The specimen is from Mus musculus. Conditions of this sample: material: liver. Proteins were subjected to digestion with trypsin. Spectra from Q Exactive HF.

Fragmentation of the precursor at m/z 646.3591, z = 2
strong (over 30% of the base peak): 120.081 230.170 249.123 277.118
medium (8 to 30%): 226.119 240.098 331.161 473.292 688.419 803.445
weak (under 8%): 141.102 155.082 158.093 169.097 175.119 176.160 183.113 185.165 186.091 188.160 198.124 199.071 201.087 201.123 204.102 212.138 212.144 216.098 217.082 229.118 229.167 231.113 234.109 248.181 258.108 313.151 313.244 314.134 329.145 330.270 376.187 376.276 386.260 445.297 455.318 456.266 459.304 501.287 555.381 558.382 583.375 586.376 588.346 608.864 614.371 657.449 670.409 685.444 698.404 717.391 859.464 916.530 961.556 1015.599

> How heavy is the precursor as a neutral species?
1290.704 Da, from (m/z − 1.00728) × 2.

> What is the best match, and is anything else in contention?
- FEVIDK(tmt)PQS: 0.99

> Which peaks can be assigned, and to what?
230.170: intact tag | 277.118: b2 | 120.081: immonium F | 249.123: a2 | 226.119: internal PQ | 688.419: y4 | 473.292: internal DK(tmt) | 331.161: y3 | 803.445: y5 | 216.098: y2-H2O | 586.376: internal IDK(tmt) | 198.124: internal PQ-CO | 314.134: y3-NH3 | 217.082: y2-NH3 | 916.530: y6 | 376.187: b3 | 685.444: internal VIDK(tmt) | 455.318: internal K(tmt)P | 234.109: y2 | 201.123: internal EV-CO | 445.297: internal DK(tmt)-CO | 229.118: internal EV | 1015.599: y7 | 313.151: y3-H2O | 583.375: internal K(tmt)PQ | 698.404: internal DK(tmt)PQ | 670.409: y4-H2O | 961.556: b6

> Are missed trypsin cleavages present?
No missed sites.

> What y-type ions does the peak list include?
y2, y3, y4, y5, y6 and y7.

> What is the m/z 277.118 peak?
mz=277.118; ion=b2; description=the first 2 residues (FE), charge 1+

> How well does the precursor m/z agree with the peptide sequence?
The calculated m/z equals 646.3584; accordingly, the error equals +1.1 ppm.